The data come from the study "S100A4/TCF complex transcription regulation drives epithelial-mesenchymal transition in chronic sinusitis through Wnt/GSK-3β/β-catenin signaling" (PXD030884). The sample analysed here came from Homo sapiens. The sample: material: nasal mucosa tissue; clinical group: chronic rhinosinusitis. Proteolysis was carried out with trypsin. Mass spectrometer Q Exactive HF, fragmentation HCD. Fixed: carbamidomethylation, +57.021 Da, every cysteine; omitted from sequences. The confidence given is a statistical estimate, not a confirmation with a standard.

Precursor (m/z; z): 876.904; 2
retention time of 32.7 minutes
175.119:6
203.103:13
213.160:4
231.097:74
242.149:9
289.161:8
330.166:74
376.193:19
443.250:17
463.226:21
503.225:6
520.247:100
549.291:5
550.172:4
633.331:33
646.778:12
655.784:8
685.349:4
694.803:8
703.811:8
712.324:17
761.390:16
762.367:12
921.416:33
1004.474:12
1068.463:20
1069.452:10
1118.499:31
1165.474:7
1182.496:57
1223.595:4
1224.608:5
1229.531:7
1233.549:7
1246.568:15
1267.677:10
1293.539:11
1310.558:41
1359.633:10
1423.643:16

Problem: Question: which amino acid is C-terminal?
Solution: Arginine, R.

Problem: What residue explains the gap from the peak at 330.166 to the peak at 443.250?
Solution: A gap of 113.084 fits leucine or isoleucine (L/I), residue mass 113.084.

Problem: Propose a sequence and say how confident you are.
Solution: TEVLQNM[+15.9949]CQIGSSNR 0.99

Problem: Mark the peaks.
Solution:
- 175.119: y(1)
- 203.103: a(2)
- 213.160: int VL
- 231.097: b(2)
- 242.149: int LQ
- 289.161: y(2)
- 330.166: b(3)
- 376.193: y(3)
- 443.250: b(4)
- 463.226: y(4)
- 503.225: y(5)-NH3
- 520.247: y(5)
- 550.172: int QNM[+15.9949]C
- 633.331: y(6)
- 646.778: y(11)-H2O(2+)
- 655.784: y(11)(2+)
- 685.349: b(6)
- 703.811: y(12)-NH3(2+)
- 712.324: y(12)(2+)
- 761.390: y(7)
- 921.416: y(8)
- 1068.463: y(9)
- 1118.499: y(10)-CH4SO
- 1165.474: y(10)-NH3
- 1182.496: y(10)
- 1233.549: b(10)
- 1293.539: y(11)-NH3
- 1310.558: y(11)
- 1423.643: y(12)

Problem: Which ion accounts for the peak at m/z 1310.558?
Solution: The signal at m/z 1310.558 corresponds to y(11), namely the last 11 residues (QNMCQIGSSNR), charge 1+.

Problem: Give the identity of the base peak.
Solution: What appears at m/z 520.247 is y(5), namely the last 5 residues (GSSNR), charge 1+.